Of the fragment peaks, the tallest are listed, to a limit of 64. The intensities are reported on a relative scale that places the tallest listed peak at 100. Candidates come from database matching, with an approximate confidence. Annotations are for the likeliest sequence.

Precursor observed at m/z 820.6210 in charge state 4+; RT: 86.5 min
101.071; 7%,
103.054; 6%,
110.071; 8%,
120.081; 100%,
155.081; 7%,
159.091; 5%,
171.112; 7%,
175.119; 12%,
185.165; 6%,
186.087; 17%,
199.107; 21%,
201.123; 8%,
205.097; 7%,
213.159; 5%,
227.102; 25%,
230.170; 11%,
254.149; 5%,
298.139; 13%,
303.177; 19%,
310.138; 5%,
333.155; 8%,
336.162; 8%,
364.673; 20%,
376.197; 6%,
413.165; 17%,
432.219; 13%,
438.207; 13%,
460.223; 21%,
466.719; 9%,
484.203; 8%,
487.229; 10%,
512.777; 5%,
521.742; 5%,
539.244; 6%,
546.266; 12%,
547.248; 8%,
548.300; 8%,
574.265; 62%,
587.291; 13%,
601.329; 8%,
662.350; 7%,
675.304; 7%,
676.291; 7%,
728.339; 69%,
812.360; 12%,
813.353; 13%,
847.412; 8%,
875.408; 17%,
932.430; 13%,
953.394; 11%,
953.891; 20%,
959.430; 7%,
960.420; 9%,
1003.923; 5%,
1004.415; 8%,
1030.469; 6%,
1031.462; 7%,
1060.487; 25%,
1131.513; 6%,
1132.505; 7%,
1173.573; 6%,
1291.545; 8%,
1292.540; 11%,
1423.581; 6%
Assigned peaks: 175.119 y1 +R, 303.177 y2 +Q, 432.219 y3 +E, 547.248 y4 +N(deam), 676.291 y5 +E, 813.353 y6 +H, 960.420 y7 +F, 1031.462 y8 +A, 1132.505 y9 +T, 1292.540 y10 +C(cam), 1423.581 y11 +M, 953.891 y16 2+, 1004.415 y17 2+ +T, 460.223 b2 +(tmt)-DD, 574.265 b3 +N, 728.339 b5 +PG, 875.408 b6 +F, 932.430 b7 +G, 1060.487 b8 +Q, 1173.573 b9 +L, 546.266 a3, 847.412 a6, 155.081 internal PG, 171.112 internal TP-CO, 185.165 internal LV-CO, 186.087 internal GQ, 199.107 internal TP, 201.123 internal VT, 205.097 internal GF, 213.159 internal LV, 227.102 internal PE, 298.139 internal PEA, 333.155 internal FGQ, 413.165 internal PEAD, 484.203 internal PEADA, 487.229 internal PGFGQ, 101.071 imm Q, 110.071 imm H, 120.081 imm F, 230.170 intact tag
Potential peptides:
- (tmt)-DDNPGFGQLVTPEADAMC(cam)TAFHEN(deam)EQR [80%]
- (tmt)-DDNPGFGQLVTPEADAMC(cam)TAFHENEQR as its M+1 isotope [20%]
Source protein: Albumin (ALB, P49064) | Position in protein: 131-157 | Taxon: Felis catus | Observed mass: 3278.455 Da

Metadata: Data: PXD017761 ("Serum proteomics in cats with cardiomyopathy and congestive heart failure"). Source species: Felis catus. Sample conditions: material: serum. The protease here was trypsin. The spectra were recorded on Q Exactive.